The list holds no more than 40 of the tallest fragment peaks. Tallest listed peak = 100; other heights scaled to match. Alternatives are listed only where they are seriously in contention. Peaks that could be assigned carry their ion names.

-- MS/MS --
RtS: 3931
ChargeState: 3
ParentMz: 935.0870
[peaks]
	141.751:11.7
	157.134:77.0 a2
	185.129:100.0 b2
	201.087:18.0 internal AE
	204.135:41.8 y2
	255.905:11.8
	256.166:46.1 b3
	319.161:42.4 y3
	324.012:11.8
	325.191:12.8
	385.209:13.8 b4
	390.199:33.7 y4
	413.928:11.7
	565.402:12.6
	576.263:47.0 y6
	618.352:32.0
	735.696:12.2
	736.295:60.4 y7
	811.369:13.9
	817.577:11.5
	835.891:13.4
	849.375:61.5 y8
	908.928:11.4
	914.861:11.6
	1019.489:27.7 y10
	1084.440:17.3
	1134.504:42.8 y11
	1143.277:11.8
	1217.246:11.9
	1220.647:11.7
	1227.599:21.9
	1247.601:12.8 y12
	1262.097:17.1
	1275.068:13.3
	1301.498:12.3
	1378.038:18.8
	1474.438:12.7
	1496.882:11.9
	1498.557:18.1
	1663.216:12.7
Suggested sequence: LAAETSQGQHMGTDELDGLLC[Carbamidomethyl]GEAN[Deamidated]GK
Estimated confidence: 90%
Lower-ranked matches: none close
Chemical formula: C113H183N33O46S2
Error: -1.6 ppm
Cleavages seen: 12 of 26
From protein: Catenin delta-2 (CTNND2, Q9UQB3)
Position in protein: 775-801
Taxon: Homo sapiens
Neutral mass: 2802.239 Da

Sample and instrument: Source organism: Homo sapiens. The sample: clinical group: histologically normal; time: adult; material: frontal cortex; extract: basic reversed-phase peptide fractionation; method: basic reversed-phase fractionation, LTQ Orbitrap Elite; fraction: 02. Digestion was done with trypsin. MS2 fragmentation method: HCD.